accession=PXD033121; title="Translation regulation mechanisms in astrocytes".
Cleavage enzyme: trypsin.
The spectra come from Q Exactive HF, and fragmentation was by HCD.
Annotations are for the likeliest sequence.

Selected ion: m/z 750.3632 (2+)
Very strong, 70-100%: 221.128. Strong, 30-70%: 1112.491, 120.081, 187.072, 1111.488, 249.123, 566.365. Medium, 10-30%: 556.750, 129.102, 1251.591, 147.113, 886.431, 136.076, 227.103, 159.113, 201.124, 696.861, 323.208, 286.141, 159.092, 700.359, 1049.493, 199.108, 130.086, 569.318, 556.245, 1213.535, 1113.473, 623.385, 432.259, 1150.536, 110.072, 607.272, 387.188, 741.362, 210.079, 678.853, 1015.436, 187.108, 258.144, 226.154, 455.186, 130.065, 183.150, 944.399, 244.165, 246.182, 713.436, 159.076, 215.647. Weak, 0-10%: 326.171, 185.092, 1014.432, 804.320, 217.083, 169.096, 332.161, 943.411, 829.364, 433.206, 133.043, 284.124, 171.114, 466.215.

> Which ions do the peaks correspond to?
y1 = 147.113, y2 = 246.182, y3 = 432.259, y4 = 569.318, y5 = 700.359, y6 = 886.431, y7 = 1049.493, y8 = 1150.536, y9 = 1251.591, b2 = 249.123, y1-H2O = 129.102, y1-NH3 = 130.086, b3-H2O = 332.161, b4-H2O = 433.206, a2 = 221.128, precursor-H2O++ = 741.362, int WMH = 455.186, immonium H = 110.072, immonium F = 120.081, immonium Y = 136.076, immonium W = 159.092

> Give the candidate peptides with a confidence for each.
- TFTTYWMHWVK (0.99)

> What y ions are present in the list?
y1, y2, y3, y4, y5, y6, y7, y8 and y9.